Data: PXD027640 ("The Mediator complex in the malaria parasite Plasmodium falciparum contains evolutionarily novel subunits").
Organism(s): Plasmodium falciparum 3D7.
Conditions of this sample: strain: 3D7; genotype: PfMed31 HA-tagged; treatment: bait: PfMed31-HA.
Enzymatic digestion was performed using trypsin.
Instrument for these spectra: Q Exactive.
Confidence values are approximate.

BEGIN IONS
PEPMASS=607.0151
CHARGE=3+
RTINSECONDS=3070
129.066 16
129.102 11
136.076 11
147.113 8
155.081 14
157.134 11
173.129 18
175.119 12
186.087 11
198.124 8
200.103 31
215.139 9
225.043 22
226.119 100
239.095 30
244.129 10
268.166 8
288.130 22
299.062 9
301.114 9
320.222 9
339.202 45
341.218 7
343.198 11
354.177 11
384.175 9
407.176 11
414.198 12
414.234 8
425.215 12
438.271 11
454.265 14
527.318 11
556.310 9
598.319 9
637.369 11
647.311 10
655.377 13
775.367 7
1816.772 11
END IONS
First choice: GAAITAAVIALNADIPQLP (very likely)
PTMs: none
Elemental formula: C82H139N21O25
Calculated mass: 1818.0251 Da
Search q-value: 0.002
Source protein: Hexokinase (HK, Q02155)
Species: Plasmodium falciparum
Measured neutral mass: 1818.023 Da
Order not fixed by the main ion series: G1-A2, I4-T5, I9-I15, P16-P19
Peaks accounted for: 129.066 -> b_2 | 200.103 -> b_3 | 339.202 -> y_3-H2O | 414.234 -> b_5 | 454.265 -> y_4 | 556.310 -> b_7 | 637.369 -> b_8-H2O | 655.377 -> b_8